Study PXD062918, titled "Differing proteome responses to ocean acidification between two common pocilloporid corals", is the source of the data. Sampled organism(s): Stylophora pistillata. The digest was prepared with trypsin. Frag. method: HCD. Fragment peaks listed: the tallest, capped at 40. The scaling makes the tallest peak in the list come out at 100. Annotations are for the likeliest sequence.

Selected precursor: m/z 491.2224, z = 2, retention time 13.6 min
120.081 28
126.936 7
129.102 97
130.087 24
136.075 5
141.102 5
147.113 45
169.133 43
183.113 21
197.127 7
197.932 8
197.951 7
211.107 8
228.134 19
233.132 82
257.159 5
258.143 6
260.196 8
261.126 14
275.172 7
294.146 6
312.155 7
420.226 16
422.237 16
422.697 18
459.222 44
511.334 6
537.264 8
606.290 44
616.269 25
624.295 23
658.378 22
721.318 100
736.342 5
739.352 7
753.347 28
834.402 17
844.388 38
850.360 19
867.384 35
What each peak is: y1 +K = 147.113; y2 +L = 260.196; y3 +C(cam) = 420.226; y5 +GE = 606.290; y6 +D = 721.318; y7 +L = 834.402; b2 +M(ox)L = 261.126; y1-H2O = 129.102; y1-NH3 = 130.087; b2-CH4SO = 197.127; b3-CH4SO = 312.155; a2 = 233.132; prec-CH4SO++ = 459.222
Possible peptides:
- M(ox)LDGEC(cam)LK, 0.99
Modified residues: oxidation on M1 and carbamidomethylation on C6 | Chemical formula: C39H68N10O15S2 | Mass error: -0.5 ppm | Explained intensity: 54% | Bond coverage: 6 of 7 | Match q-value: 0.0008